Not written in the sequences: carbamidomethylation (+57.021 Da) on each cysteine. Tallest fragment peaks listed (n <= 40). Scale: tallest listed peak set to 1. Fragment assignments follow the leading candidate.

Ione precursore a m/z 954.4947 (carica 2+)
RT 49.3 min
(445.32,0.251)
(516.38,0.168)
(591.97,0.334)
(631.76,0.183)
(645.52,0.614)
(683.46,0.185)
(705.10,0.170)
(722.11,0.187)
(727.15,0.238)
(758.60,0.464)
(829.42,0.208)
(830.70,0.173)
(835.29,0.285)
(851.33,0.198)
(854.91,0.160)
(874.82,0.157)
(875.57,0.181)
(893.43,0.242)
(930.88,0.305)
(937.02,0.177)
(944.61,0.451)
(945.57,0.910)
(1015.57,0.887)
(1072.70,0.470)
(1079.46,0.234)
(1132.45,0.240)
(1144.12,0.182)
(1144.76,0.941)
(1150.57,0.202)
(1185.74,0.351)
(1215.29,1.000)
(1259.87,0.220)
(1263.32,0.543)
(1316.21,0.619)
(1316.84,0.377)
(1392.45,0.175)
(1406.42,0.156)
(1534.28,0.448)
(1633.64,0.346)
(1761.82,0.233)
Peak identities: 445.32 [y4], 516.38 [y5], 645.52 [y6], 758.60 [y7], 829.42 [y8], 875.57 [b8-H2O], 893.43 [b8], 944.61 [y9], 945.57 [precursor-H2O^2], 1015.57 [y10], 1079.46 [b10], 1132.45 [b11-H2O], 1144.76 [y11], 1150.57 [b11], 1215.29 [y12], 1316.84 [y13], 1392.45 [b13], 1633.64 [b16], 1761.82 [b17]
Shortlist:
#1 YSLDLTAEADAIEAAVQK [0.90]
Modified residues: none | Molecular formula: C83H134N20O31 | Calculated monoisotopic mass: 1906.9524 Da | Share of listed intensity explained: 59% | Backbone bonds with an ion: 12 of 17 | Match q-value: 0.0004 | Source protein: 3-isopropylmalate dehydrogenase (leuB, A0ABY6HBA0) | Residues: 304-321 | Order not shown by the fragments: Y1-L5, A15-V16

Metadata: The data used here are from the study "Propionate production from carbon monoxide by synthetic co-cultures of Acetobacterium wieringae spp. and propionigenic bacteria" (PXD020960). The study covers Acetobacterium wieringae and Anaerotignum neopropionicum DSM 3847. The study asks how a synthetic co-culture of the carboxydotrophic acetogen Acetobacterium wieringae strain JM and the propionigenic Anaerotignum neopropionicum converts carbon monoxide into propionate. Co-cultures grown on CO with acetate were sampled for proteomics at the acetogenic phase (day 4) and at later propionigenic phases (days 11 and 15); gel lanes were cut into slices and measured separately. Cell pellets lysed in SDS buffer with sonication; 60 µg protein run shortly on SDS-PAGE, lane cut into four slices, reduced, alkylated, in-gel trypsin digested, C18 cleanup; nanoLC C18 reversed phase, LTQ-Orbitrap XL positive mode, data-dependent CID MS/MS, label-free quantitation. Experimental condition: strain: Acetobacterium wieringae strain JM + Anaerotignum neopropionicum DSM 3847; material: cell pellet; treatment: carbon monoxide with 20 mM acetate; medium: basal medium with 1 mM formate, 0.1 g/L yeast extract, 20 mM acetate, CO/N2/CO2 (50:30:20) headspace; time: day 15; extract: SDS lysate, in-gel trypsin digest; fraction: gel slice 1. The protease used was trypsin. The data were collected using CID fragmentation. Fragment m/z values are accurate only to about 0.5.